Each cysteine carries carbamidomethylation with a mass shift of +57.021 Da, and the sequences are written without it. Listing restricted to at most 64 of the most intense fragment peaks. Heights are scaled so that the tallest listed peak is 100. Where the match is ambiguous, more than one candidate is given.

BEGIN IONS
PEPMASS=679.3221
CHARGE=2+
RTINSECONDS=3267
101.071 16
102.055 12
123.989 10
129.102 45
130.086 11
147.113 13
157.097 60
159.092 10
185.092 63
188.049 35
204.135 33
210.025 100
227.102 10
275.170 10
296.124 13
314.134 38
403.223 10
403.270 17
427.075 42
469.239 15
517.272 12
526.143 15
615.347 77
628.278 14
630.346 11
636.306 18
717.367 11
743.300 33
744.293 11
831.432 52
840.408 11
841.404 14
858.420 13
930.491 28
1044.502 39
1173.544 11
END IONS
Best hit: SPEWQDPDKQK
ID confidence: very strong, 99%
Modifications: none
Monoisotopic mass: 1356.6310 Da
Error: -1.0 ppm
Matched intensity: 58%
Residues whose order the peaks leave open: S1-P2, P7-D8
Labelled peaks: 101.071 is immonium Q, 102.055 is immonium E, 129.102 is y1-H2O, 130.086 is y1-NH3, 147.113 is y1, 157.097 is a2, 159.092 is immonium W, 185.092 is b2, 227.102 is internal PE, 275.170 is y2, 296.124 is b3-H2O, 314.134 is b3, 403.270 is y3, 469.239 is internal PDKQ, 615.347 is y5, 628.278 is b5, 743.300 is b6, 840.408 is y7-H2O, 841.404 is y7-NH3, 858.420 is y7, 1044.502 is y8, 1173.544 is y9

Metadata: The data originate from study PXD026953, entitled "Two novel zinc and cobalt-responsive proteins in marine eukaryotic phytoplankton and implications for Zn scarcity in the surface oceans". Conditions of this sample: organism: Thalassiosira pseudonana; strain: CCMP1335; material: whole cells; treatment: zinc added (no cobalt); time: log phase; medium: EDTA-buffered trace metal seawater medium. The sample was digested using trypsin. Analysis was carried out on Q Exactive.